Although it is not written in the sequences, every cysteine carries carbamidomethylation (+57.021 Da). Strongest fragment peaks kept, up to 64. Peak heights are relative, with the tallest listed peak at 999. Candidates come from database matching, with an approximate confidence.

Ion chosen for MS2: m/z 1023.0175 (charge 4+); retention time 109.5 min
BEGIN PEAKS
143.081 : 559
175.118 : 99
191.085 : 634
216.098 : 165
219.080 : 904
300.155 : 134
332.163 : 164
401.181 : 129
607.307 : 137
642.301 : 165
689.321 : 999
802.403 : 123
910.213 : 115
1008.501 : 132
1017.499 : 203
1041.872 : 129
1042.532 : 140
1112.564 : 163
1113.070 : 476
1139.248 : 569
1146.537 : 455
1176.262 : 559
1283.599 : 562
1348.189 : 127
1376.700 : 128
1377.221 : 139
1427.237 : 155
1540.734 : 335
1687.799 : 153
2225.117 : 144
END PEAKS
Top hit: SMLSQQGSFGTLTGGGLKDPIVNLFGSLHENTLPESGGSR
ID confidence: strong, 90%
Elemental formula: C176H282N50O60S
Calculated mass: 4088.0273 Da
Intensity explained: 60%
Bond coverage: 12 of 39
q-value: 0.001
Annotation:
175.12 → y1
689.32 → y7
802.40 → y8
1017.50 → y10
1146.54 → y11
1283.60 → y12
642.30 → y12(2+)
1540.73 → y15
1687.80 → y16
1112.56 → y21(2+)
1041.87 → y31(3+)
219.08 → b2
332.16 → b3
401.18 → b4-18
191.09 → a2
216.10 → SQ internal

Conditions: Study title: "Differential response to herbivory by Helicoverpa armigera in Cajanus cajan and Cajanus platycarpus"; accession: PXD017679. organism=Cajanus cajan. Recorded for this sample: material: leaf. Digestion was done with trypsin. Data were collected on Q Exactive HF.